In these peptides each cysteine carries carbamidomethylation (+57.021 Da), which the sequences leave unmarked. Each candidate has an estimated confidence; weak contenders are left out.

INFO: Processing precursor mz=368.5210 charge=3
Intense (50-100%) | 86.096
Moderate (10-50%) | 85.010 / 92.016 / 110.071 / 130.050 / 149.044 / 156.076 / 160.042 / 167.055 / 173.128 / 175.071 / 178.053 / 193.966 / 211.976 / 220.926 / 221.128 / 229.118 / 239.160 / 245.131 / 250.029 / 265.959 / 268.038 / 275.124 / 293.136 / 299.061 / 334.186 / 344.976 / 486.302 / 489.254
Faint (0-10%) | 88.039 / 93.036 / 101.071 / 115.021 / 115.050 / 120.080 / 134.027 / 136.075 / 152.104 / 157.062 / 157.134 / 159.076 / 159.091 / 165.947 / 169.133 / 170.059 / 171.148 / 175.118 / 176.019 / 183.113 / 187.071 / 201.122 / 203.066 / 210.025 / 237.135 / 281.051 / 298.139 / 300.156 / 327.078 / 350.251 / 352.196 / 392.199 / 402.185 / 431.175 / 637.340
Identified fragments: 86.10: imm L/I, 110.07: imm H, 275.12: y2-H2O+, 156.08: y1+, 489.25: y4+, 175.07: a2+, 245.13: y4++, 293.14: y2+, 334.19: int(PVH), 300.16: int(LDA), 298.14: b3-H2O+, 88.04: a1+, 392.20: y3+, 431.18: b4+, 203.07: b2+
Ranking:
1. DSLDALPVHH (85%)
2. something else (15%)
Modified residues: none
Calculated mass: 1102.5407 Da
Precursor mass error: +0.4 ppm
Backbone bonds with an ion: 6 of 9
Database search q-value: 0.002
From protein: Espin (Espn, Q9ET47)
Termini: one end was not made by the enzyme
Order taken from the database: D1-S2, L3-D4, A5-L6

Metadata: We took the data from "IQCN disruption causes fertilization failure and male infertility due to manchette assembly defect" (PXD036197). Organism(s): Mus musculus. Recorded for this sample: strain: C57BL/6J; material: testis; time: 8 weeks of age; extract: calmodulin immunoprecipitation eluate. Protease for the digest: trypsin. Run on Q Exactive HF. The software merged each recognised isotope cluster into one peak at charge 1.